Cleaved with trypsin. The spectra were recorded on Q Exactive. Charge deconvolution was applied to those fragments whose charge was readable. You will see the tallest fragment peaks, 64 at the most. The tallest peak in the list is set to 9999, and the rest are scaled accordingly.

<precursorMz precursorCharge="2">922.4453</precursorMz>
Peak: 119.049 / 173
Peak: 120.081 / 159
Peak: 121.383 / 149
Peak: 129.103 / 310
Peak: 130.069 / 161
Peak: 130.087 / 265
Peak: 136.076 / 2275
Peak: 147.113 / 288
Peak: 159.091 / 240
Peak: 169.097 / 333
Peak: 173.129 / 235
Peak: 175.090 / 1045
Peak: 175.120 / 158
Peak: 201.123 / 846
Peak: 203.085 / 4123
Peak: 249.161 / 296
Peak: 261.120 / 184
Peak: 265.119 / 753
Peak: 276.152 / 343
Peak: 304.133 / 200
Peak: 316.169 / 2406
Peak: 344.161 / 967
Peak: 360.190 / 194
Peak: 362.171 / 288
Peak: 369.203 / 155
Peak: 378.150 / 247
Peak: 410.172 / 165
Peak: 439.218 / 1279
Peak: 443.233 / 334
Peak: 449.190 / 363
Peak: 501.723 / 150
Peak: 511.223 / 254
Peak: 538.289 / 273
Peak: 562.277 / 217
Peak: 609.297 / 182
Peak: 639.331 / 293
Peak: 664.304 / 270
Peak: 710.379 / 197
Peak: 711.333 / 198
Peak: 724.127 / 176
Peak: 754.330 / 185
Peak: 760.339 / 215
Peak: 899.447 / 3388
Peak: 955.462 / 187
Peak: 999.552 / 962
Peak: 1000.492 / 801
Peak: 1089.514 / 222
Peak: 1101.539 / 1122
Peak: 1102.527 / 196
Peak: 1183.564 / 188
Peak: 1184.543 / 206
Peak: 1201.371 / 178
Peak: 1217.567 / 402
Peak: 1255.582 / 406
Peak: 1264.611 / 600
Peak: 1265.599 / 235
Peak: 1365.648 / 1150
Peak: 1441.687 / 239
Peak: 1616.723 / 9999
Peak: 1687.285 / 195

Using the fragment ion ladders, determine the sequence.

The precursor, m/z 922.4453 with charge state 2+, has neutral mass 1842.876 Da.

The y series goes from the C-terminus, and its starting value is water plus a proton (19.018):
y1 147.113: +128.095 = K
y2 276.152: +129.039 = E
y3 439.218: +163.066 = Y
y4 538.289: +99.071 = V
y5 639.331: +101.042 = T
y7 899.447: +260.116 = possibly L/I + M(+15.99), or P + Y (order not shown)
y8 1000.492: +101.045 = T
y9 1101.539: +101.047 = T
y10 1264.611: +163.072 = Y
y11 1365.648: +101.037 = T
Last y -> MH+ (whole peptide): 478.24 = a stretch of undetermined residues

b ions in order from the N-terminus, measured from a proton (1.007):
b2 203.085: +202.078 = possibly A + M, or D + S, or T + T (order not shown)
b3 316.169: +113.084 = L/I

b 316.169 plus y 1365.648 differs from the neutral mass plus two protons by 163.07 = Y

Partial sequence: (202.078 Da)LYTYTT(260.116 Da)TVYEK. Any L could be I.

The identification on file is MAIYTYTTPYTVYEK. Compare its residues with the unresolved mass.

202.078 Da is MA, whose residues add up to 202.078.
260.116 Da is PY, whose residues add up to 260.116.
The whole peptide comes to 1842.875 Da, against 1842.876 measured.

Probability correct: 99%
Marked peaks:
- 203.085: b2
- 899.447: y7
- 316.169: b3
- 136.076: Y immonium
- 439.218: y3
- 1365.648: y11
- 1101.539: y9
- 175.090: a2
- 344.161: int. TPY-H2O
- 201.123: int. TV
- 1000.492: y8
- 265.119: int. YT
- 1264.611: y10
- 276.152: y2
- 129.103: y1-H2O
- 639.331: y5
- 362.171: int. TPY
- 147.113: y1
- 538.289: y4
- 130.087: y1-NH3
- 173.129: int. TV-CO
- 562.277: b5-H2O
- 261.120: int. PY